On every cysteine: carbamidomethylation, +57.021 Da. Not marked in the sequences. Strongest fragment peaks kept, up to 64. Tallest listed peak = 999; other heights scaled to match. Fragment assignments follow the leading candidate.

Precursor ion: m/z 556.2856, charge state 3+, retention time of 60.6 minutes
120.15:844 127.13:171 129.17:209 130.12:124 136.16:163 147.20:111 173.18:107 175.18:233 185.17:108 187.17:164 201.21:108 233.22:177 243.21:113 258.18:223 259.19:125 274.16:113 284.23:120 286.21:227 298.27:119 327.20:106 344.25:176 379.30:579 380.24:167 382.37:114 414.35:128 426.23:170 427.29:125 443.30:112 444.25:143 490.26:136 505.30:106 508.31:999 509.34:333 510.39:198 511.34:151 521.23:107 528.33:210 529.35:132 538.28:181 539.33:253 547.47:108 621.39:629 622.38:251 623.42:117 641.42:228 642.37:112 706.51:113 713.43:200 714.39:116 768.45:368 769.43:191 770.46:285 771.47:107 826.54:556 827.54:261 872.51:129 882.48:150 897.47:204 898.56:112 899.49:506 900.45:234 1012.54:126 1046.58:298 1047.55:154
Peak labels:
ion	m/z
y1 +R	175.18
y3 +GF	379.30
y4 +E	508.31
y5 +I	621.39
y6 +F	768.45
y7 +E	897.47
b3 +KTN	344.25
b5 +PS	528.33
b6 +L	641.42
b7 +E	770.46
b8 +E	899.49
b9 +F	1046.58
y4-H2O	490.26
b3-NH3	327.20
imm F	120.15
y3 13C	380.24
y4 13C	509.34
y5 13C	622.38
b6 13C	642.37
y6 13C	769.43
b7 13C	771.47
y7 13C	898.56
b8 13C	900.45
b9 13C	1047.55
Best candidate: KTNPSLEEFIEGFR (prob. 99%)
Mods: none; Bond coverage: 9 of 13; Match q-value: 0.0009; Protein: EF-hand domain-containing protein (A0A913YBM6); Residues: 102-115; Species: Exaiptasia diaphana; Observed mass: 1665.835 Da; Order taken from the database: K1-N3, P4-S5, G12-F13

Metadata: The origin of the sample is Exaiptasia diaphana. The sample: material: host tissue fraction (symbionts removed). Proteins were subjected to digestion with trypsin. Fragment spectra were generated by HCD and measured on Orbitrap Fusion Lumos. Fragment tolerance: 0.5 m/z.